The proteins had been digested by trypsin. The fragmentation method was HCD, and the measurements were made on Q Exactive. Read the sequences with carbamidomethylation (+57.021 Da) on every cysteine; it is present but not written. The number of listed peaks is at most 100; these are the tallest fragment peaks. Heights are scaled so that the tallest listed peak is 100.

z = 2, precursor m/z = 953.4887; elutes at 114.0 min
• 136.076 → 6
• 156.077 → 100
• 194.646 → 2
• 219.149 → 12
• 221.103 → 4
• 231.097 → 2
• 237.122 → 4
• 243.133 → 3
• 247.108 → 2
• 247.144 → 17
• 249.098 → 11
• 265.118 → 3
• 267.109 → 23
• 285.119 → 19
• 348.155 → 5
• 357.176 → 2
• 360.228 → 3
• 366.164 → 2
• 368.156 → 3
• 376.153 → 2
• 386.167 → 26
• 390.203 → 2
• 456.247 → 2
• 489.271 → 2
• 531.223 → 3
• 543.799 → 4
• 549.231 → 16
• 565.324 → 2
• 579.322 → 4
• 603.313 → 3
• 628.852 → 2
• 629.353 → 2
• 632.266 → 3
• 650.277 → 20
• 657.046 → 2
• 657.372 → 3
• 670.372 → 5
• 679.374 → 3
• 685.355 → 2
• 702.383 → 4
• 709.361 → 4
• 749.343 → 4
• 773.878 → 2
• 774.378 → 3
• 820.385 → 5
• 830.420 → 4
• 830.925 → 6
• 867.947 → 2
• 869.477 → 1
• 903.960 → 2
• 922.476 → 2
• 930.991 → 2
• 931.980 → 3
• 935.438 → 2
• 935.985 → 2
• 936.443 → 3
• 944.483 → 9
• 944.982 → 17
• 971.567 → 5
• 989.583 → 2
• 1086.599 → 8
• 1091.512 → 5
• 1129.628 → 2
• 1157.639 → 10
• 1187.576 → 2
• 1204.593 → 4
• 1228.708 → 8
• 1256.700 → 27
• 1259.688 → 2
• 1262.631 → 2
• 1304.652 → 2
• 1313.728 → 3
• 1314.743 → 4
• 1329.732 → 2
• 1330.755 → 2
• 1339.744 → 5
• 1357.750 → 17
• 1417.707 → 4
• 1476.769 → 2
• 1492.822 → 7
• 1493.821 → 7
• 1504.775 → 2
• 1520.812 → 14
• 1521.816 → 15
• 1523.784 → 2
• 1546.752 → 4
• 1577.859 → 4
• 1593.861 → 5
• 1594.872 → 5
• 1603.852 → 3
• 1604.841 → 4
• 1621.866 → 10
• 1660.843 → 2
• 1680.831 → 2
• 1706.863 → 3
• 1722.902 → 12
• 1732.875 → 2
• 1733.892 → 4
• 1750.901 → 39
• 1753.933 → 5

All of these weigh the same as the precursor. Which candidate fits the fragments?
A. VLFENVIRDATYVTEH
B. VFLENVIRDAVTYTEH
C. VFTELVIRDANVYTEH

Option B, VFLENVIRDAVTYTEH.

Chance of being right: 0.99
What each peak is: imm. Y = 136.076, y1 = 156.077, a2 = 219.149, int. TE = 231.097, int. TY-28 = 237.122, int. LE = 243.133, int. TY-18 = 247.108, b2 = 247.144, int. TY = 265.118, y2-18 = 267.109, y2 = 285.119, int. TYT-18 = 348.155, int. LEN = 357.176, b3 = 360.228, int. TYT = 366.164, y3-18 = 368.156, y3 = 386.167, int. FLE = 390.203, int. LENV = 456.247, b4 = 489.271, y4-18 = 531.223, b9(2+) = 543.799, y4 = 549.231, b10(2+) = 579.322, b5 = 603.313, b11(2+) = 628.852, b11(2+)+i = 629.353, y5-18 = 632.266, y5 = 650.277, b12-18(2+) = 670.372, b12(2+) = 679.374, b6-17 = 685.355, b6 = 702.383, y12(2+) = 709.361, y6 = 749.343, y13(2+) = 773.878, y7 = 820.385, y14(2+) = 830.420, y14(2+)+i = 830.925, y15(2+) = 903.960, p-18(2+) = 944.483, p-17(2+) = 944.982, b8 = 971.567, b9 = 1086.599, y9 = 1091.512, b10 = 1157.639, y10-17 = 1187.576, y10 = 1204.593, a11 = 1228.708, b11 = 1256.700, b12-18 = 1339.744, b12 = 1357.750, y12 = 1417.707, a13 = 1492.822, a13+i = 1493.821, b13 = 1520.812, b13+i = 1521.816, y13 = 1546.752, a14 = 1593.861, a14+i = 1594.872, b14-18 = 1603.852, b14-17 = 1604.841, b14 = 1621.866, a15 = 1722.902, b15 = 1750.901